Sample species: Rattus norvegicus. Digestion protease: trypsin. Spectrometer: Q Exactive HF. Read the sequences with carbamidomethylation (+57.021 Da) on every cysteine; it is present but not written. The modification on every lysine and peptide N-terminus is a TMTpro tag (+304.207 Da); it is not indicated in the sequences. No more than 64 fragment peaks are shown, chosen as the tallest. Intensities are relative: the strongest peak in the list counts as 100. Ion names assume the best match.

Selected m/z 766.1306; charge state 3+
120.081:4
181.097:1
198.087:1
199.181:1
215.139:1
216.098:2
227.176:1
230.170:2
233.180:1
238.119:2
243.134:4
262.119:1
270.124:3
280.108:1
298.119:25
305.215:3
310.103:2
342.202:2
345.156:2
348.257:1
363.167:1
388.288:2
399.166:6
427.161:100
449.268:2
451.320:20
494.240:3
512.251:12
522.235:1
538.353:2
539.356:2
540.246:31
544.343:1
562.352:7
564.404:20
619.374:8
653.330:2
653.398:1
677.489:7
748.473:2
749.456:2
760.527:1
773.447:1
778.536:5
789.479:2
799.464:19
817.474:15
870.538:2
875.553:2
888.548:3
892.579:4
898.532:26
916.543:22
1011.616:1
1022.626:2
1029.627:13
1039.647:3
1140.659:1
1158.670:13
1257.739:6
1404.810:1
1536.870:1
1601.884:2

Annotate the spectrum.
451.320 y1, 564.404 y2, 677.489 y3, 778.536 y4, 892.579 y5, 1039.647 y6, 449.268 b2, 562.352 b3, 619.374 b4, 817.474 b6, 916.543 b7, 1029.627 b8, 1158.670 b9, 1257.739 b10, 1404.810 b11, 760.527 y4-H2O, 875.553 y5-NH3, 1022.626 y6-NH3, 544.343 b3-H2O, 799.464 b6-H2O, 898.532 b7-H2O, 1011.616 b8-H2O, 1140.659 b9-H2O, 1601.884 b13-H2O, 789.479 a6, 888.548 a7, 198.087 internal NT-H2O, 199.181 internal LL-CO, 215.139 internal TL, 216.098 internal NT, 227.176 internal LL, 243.134 internal LE, 262.119 internal FN, 342.202 internal VLE, 345.156 internal FNT-H2O, 363.167 internal FNT, 120.081 imm(F), 305.215 intact tag

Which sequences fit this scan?
* GSIGPTVLEVFNTLLK	99%

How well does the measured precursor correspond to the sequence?
The mass error is 0.0 ppm, as the calculated m/z is 766.1306.

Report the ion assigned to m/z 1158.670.
It is b9 at m/z 1158.670: the first 9 residues (GSIGPTVLE), charge 1+.

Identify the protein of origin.
EFR3 homolog A (Efr3a, A0ABK0LXL3), residues 355 to 370.

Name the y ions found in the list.
y1, y2, y3, y4, y5 and y6.